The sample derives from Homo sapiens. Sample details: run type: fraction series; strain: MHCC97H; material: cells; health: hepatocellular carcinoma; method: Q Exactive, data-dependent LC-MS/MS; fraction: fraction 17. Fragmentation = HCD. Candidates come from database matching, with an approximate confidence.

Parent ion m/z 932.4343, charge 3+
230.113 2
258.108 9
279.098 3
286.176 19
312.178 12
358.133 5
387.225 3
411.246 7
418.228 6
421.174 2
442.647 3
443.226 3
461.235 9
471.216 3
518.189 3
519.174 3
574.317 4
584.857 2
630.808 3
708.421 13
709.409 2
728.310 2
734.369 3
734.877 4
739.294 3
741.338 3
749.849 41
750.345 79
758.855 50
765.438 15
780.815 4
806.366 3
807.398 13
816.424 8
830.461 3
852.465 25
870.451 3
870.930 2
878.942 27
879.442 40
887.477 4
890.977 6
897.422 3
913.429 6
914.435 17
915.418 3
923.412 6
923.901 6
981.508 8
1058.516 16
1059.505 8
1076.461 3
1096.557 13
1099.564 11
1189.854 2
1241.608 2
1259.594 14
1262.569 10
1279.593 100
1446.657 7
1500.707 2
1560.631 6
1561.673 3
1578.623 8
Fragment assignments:
* 230.113 = QE-CO internal
* 258.108 = QE internal
* 279.098 = YD internal
* 312.178 = y2
* 411.246 = y3
* 418.228 = y8-NH3++
* 421.174 = QEY internal
* 708.421 = y6
* 749.849 = y13-H2O++
* 750.345 = y13-NH3++
* 758.855 = y13++
* 765.438 = y7
* 852.465 = y8
* 914.435 = y16-NH3++
* 981.508 = y9
* 1096.557 = y10
* 1241.608 = y11-H2O
* 1259.594 = y11
* 1262.569 = b10-NH3
* 1279.593 = b10
Peptide call: [+42.0106]-STFQQMWISKQEYDESGPSIVHR
Confidence: 0.90
PTMs: acetylation on the N-terminus
Theoretical neutral mass: 2794.3021 Da
Intensity explained: 60%
Cleavages seen: 9 of 22
Precursor neutral mass: 2794.281 Da